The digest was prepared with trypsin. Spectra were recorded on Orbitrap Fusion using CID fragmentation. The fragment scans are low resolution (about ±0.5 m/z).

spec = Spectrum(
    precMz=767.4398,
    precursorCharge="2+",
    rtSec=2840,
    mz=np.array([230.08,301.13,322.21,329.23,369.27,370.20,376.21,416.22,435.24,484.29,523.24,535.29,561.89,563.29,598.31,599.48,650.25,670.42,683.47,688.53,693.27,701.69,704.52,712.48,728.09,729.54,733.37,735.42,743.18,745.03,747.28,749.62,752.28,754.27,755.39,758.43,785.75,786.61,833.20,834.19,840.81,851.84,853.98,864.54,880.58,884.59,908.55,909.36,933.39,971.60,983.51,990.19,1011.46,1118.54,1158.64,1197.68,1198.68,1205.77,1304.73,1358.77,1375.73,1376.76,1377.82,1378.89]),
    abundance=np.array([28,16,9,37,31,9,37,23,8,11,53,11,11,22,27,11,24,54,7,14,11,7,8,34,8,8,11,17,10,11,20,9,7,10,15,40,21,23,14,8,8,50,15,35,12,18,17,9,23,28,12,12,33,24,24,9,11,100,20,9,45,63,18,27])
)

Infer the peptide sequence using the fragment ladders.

The precursor ion at m/z 767.4398 carries charge 2+, so its neutral mass is 1532.865 Da.

Beginning at water plus a proton (19.018), read the y ions from the C-terminus:
y1 376.21: +357.19 = K(+229.16)
y2 523.24: +147.03 = F
y3 670.42: +147.18 = F
y5 884.59: +214.17 = a gap consistent with D + V, or L/I + T
y6 971.60: +87.01 = S
y7 1118.54: +146.94 = F
y8 1205.77: +87.23 = S
Step from the last y ion to MH+: 328.10 = V with the terminal +229.16

We read the b series from the N-terminus, starting from a proton (1.007):
b1 329.23: +328.22 = V with the terminal +229.16
b2 416.22: +86.99 = S
b3 563.29: +147.07 = F
b4 650.25: +86.96 = S
b6 864.54: +214.29 = a gap consistent with D + V, or L/I + T
b7 1011.46: +146.92 = F
b8 1158.64: +147.18 = F
Taking water and the last b ion from MH+ leaves 357.22 = K(+229.16)

Combined: (+229.16)-VSFS<214.29>FFK(+229.16). These steps give only the mass of each gap.

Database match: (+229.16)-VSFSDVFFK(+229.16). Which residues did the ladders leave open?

DV weighs 214.095, for the gap of 214.29.
Its calculated mass is 1532.864 Da, and the precursor gives 1532.865.

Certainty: 99%
Peak assignments: 301.13 -> a1; 329.23 -> b1; 376.21 -> y1; 416.22 -> b2; 523.24 -> y2; 535.29 -> a3; 563.29 -> b3; 650.25 -> b4; 670.42 -> y3; 747.28 -> b5-H2O; 752.28 -> y4-NH3; 758.43 -> precursor-H2O 2+; 864.54 -> b6; 884.59 -> y5; 971.60 -> y6; 1011.46 -> b7; 1118.54 -> y7; 1158.64 -> b8; 1205.77 -> y8